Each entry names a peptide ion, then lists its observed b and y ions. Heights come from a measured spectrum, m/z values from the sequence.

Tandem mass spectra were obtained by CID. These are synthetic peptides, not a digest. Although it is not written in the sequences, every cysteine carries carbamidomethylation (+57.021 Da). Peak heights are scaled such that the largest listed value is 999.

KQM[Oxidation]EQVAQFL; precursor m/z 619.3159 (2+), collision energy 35
279.170	290	y2
404.196	20	b3
407.229	80	y3
416.205	20	b7 2+
478.266	120	y4
480.234	110	b8 2+
533.239	30	b4
553.769	999	b9 2+
577.334	60	y5
661.297	60	b5
705.393	20	y6
760.366	230	b6
831.403	200	b7
834.436	10	y7
959.461	460	b8

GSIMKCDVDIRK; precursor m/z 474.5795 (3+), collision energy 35
145.061	20	b2
147.113	30	y1
208.653	120	y3 2+
258.145	40	b3
259.144	20	b5 2+
266.166	70	y4 2+
303.214	40	y2
315.700	879	y5 2+
373.214	40	y6 2+
389.185	60	b4
396.673	20	b7 2+
416.298	270	y3
446.207	80	b8 2+
453.229	160	y7 2+
503.720	50	b9 2+
517.280	260	b5
531.325	370	y4
560.262	30	b10 2+
582.797	999	y9 2+
630.393	90	y5
638.313	180	b11 2+
639.339	539	y10 2+
677.311	20	b6
682.855	10	y11 2+
745.420	30	y6
792.338	350	b7
891.406	20	b8
905.451	20	y7
1006.433	50	b9

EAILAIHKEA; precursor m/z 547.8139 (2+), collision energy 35
201.087	360	b2
219.098	60	y2
299.171	20	y5 2+
314.171	280	b3
334.690	70	y6 2+
347.193	420	y3
391.232	150	y7 2+
427.255	110	b4
438.769	60	b8 2+
447.774	490	y8 2+
483.293	130	y9 2+
484.251	729	y4
498.292	240	b5
503.290	719	b9 2+
597.336	569	y5
611.376	110	b6
668.373	999	y6
748.435	310	b7
781.457	769	y7
876.530	400	b8
894.541	160	y8

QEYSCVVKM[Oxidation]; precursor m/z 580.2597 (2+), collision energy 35
166.053	60	y1
258.108	90	b2
294.148	999	y2
326.661	20	y5 2+
370.177	30	y6 2+
393.217	519	y3
421.172	70	b3
451.709	300	y7 2+
492.285	280	y4
508.204	50	b4
516.230	20	y8 2+
652.316	260	y5
668.234	20	b5
739.348	390	y6
767.303	60	b6
866.371	200	b7
902.411	300	y7
994.466	180	b8

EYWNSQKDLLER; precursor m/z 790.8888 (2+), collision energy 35
293.113	25	b2
304.162	63	y2
417.246	114	y3
479.193	25	b3
494.775	38	y8 2+
530.330	506	y4
551.796	126	y9 2+
593.235	25	b4
645.357	999	y5
680.267	25	b5
726.367	354	y11 2+
773.452	645	y6
901.510	177	y7
988.542	354	y8
1051.448	164	b8
1102.585	291	y9
1164.532	25	b9
1277.616	25	b10
1288.664	63	y10
1406.659	38	b11

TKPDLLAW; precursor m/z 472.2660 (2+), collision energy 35
205.097	490	y1
230.150	450	b2
276.134	340	y2
370.221	50	b7 2+
389.218	50	y3
442.230	20	b4
502.302	10	y4
555.314	70	b5
668.398	390	b6
714.382	999	y6
739.435	949	b7

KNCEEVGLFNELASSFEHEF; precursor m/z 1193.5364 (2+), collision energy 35
432.188	110	y3
532.218	30	b4
561.230	60	y4
598.267	10	y10 2+
660.798	20	b11 2+
661.261	80	b5
708.299	100	y5
717.340	120	b12 2+
728.823	10	y12 2+
760.329	250	b6
785.365	20	y13 2+
795.331	180	y6
796.375	80	b14 2+
813.875	10	y14 2+
817.351	60	b7
882.363	410	y7
913.425	70	b16 2+
930.435	260	b8
953.400	410	y8
1046.476	460	b18 2+
1066.484	290	y9
1072.468	10	y18 2+
1077.503	240	b9
1110.997	999	b19 2+
1129.489	70	y19 2+
1195.527	50	y10
1309.570	370	y11
1320.589	180	b11
1433.673	270	b12
1456.638	480	y12
1504.710	320	b13
1569.722	120	y13
1591.742	130	b14
1626.743	629	y14
1678.774	70	b15
1725.812	200	y15
1825.843	70	b16
1854.854	70	y16
1954.885	170	b17
1983.897	30	y17

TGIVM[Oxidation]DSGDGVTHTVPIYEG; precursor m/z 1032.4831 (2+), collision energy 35
368.145	80	y3
518.264	10	b5
578.282	619	y5
633.291	40	b6
677.350	30	y6
694.312	20	b14 2+
720.323	20	b7
743.846	80	b15 2+
777.345	20	b8
778.398	20	y7
792.372	160	b16 2+
847.372	20	y16 2+
848.914	180	b17 2+
892.372	70	b9
896.907	30	y17 2+
915.457	50	y8
930.446	250	b18 2+
949.393	30	b10
953.449	10	y18 2+
981.959	40	y19 2+
994.967	340	b19 2+
1016.505	60	y9
1048.462	20	b11
1115.573	10	y10
1149.509	20	b12
1172.595	70	y11
1286.568	20	b13
1287.622	30	y12
1344.643	50	y13
1387.616	20	b14
1431.675	50	y14
1486.684	999	b15
1546.702	40	y15
1693.737	30	y16
1696.821	70	b17

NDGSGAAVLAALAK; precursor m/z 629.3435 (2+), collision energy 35
218.150	90	y2
230.077	170	b2
287.099	70	b3
331.234	140	y3
343.234	10	y7 2+
374.131	240	b4
402.271	330	y4
414.271	40	y9 2+
431.152	60	b5
442.782	20	y10 2+
473.308	400	y5
486.298	60	y11 2+
502.189	160	b6
514.809	70	y12 2+
572.322	70	y13 2+
573.226	230	b7
586.392	639	y6
672.295	190	b8
685.461	669	y7
756.498	999	y8
785.379	180	b9
827.535	290	y9
856.416	190	b10
884.556	909	y10
927.453	100	b11
971.588	240	y11
1028.610	480	y12
1040.537	110	b12
1111.574	110	b13
1143.637	20	y13

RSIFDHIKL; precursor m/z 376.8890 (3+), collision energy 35
132.102	121	y1
255.674	484	y4 2+
260.197	121	y2
313.187	91	y5 2+
357.224	454	b3
435.235	575	b7 2+
443.263	91	y7 2+
486.779	61	y8 2+
499.283	999	b8 2+
504.293	121	b4
510.340	151	y4
619.320	515	b5
625.367	91	y5
756.379	121	b6
869.463	121	b7

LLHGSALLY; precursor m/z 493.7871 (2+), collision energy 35
182.081	460	y1
227.175	10	b2
295.165	180	y2
346.708	30	b7 2+
364.234	20	b3
380.703	20	y7 2+
403.250	310	b8 2+
408.249	20	y3
437.245	20	y8 2+
479.286	50	y4
579.325	50	b6
692.409	400	b7
805.493	999	b8

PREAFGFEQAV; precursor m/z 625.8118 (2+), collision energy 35
189.123	20	y2
254.161	60	b2
317.182	40	y3
383.204	30	b3
403.203	20	b7 2+
446.225	30	y4
454.241	130	b4
467.725	100	b8 2+
531.754	789	b9 2+
567.272	999	b10 2+
577.285	30	y10 2+
593.293	40	y5
601.309	190	b5
650.314	20	y6
658.331	70	b6
797.383	50	y7
805.399	250	b7
868.420	10	y8
934.442	230	b8
997.463	10	y9
1062.500	110	b9
1133.537	30	b10

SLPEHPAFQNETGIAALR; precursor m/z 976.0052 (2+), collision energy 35
430.277	20	y4
564.278	90	b5
600.383	20	y6
694.370	60	y13 2+
701.430	50	y7
732.367	20	b7
762.900	130	y14 2+
830.473	20	y8
832.407	20	b16 2+
875.947	919	y16 2+
879.436	30	b8
932.489	20	y17 2+
944.516	70	y9
1007.495	20	b9
1072.575	70	y10
1219.643	100	y11
1250.580	30	b11
1290.680	80	y12
1351.628	10	b12
1387.733	999	y13
1521.733	30	b14
1524.792	50	y14
1592.770	20	b15
1653.834	10	y15
1750.887	10	y16
1776.891	20	b17

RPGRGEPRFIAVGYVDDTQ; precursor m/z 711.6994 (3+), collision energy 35
248.124	38	y2
254.161	154	b2
327.178	423	b6 2+
619.349	77	b11 2+
653.348	77	b6
668.883	346	b12 2+
692.349	38	y12 2+
697.394	154	b13 2+
778.926	154	b14 2+
828.460	192	b15 2+
885.974	231	b16 2+
940.469	999	y17 2+
943.487	231	b17 2+
967.437	77	y9
988.995	192	y18 2+
994.011	154	b18 2+
1480.743	154	y13